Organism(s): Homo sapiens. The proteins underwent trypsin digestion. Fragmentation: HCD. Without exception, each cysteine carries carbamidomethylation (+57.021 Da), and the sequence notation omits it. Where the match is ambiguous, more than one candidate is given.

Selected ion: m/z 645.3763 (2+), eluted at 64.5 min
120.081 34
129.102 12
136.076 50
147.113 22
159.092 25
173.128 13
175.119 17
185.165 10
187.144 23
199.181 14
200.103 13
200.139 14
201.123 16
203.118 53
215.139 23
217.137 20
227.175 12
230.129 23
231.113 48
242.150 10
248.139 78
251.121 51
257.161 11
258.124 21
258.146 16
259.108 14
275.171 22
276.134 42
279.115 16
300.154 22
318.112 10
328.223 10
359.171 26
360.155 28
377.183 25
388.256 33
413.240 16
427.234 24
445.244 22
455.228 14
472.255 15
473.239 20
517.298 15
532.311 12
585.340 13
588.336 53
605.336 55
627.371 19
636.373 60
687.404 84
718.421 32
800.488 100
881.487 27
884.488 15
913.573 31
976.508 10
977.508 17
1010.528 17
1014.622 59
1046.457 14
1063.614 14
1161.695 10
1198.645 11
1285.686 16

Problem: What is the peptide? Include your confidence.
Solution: QFTIIVAELQK
Confidence: 0.99

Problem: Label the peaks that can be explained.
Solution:
120.08	imm(F)
129.10	y1-H2O+
147.11	y1+
187.14	int TI-CO
199.18	int II-CO
215.14	int TI
227.18	int II
242.15	int LQ
248.14	a2+
257.16	y2-H2O+
258.12	b2-H2O+
258.15	y2-NH3+
259.11	b2-NH3+
275.17	y2+
276.13	b2+
300.15	int VAE
328.22	int TII
359.17	b3-H2O+
360.16	b3-NH3+
377.18	b3+
388.26	y3+
413.24	int IVAE
472.26	b4-H2O+
473.24	b4-NH3+
517.30	y4+
585.34	b5-H2O+
588.34	y5+
636.37	precursor-H2O++
687.40	y6+
800.49	y7+
884.49	b8-H2O+
913.57	y8+
1014.62	y9+
1161.70	y10+

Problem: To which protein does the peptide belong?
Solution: Nuclear pore complex protein Nup155 (NUP155, O75694), residues 802 to 812.

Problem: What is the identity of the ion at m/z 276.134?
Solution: The peak at m/z 276.134 is b2+: the first 2 residues (QF), charge 1+.

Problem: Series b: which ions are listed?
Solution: b2 and b3.